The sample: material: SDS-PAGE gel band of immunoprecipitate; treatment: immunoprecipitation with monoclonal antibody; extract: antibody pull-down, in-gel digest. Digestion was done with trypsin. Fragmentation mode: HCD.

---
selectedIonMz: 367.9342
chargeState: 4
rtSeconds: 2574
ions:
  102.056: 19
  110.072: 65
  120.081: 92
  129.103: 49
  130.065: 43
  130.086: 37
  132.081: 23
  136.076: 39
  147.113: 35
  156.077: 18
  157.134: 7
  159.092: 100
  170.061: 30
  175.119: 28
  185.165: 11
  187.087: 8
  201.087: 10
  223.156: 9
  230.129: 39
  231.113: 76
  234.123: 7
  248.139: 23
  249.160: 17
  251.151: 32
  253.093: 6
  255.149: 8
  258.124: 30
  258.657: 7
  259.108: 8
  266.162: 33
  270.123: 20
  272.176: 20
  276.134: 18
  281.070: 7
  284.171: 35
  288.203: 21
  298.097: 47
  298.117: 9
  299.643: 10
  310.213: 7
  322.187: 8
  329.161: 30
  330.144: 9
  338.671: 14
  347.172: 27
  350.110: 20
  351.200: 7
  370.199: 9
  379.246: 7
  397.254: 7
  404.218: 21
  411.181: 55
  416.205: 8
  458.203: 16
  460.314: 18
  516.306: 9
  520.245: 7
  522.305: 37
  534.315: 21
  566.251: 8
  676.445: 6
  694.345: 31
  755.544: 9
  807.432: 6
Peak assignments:
147.113 y1 +K
284.171 y2 +H
397.254 y3 +L
534.315 y4 +H
694.345 y5 +C[+57.0215]
807.432 y6 +I
404.218 y6 2+
276.134 b2 +QF
347.172 b3 +A
129.103 y1-H2O
130.086 y1-NH3
266.162 y2-H2O
379.246 y3-H2O
516.306 y4-H2O
258.124 b2-H2O
259.108 b2-NH3
329.161 b3-H2O
330.144 b3-NH3
458.203 b4-H2O
248.139 a2
201.087 internal AE
223.156 internal HL-CO
251.151 internal HL
298.097 internal C[+57.0215]H
411.181 internal IC[+57.0215]H
102.056 Imm-E
110.072 Imm-H
120.081 Imm-F
159.092 Imm-W
Leading candidate: QFAEWIC[+57.0215]HLHK [secure]
Chemical formula: C68H97N19O16S
Calculated mass: 1467.7081 Da
Mass error: -0.3 ppm
Residues whose order the peaks leave open: Q1-F2, E4-W5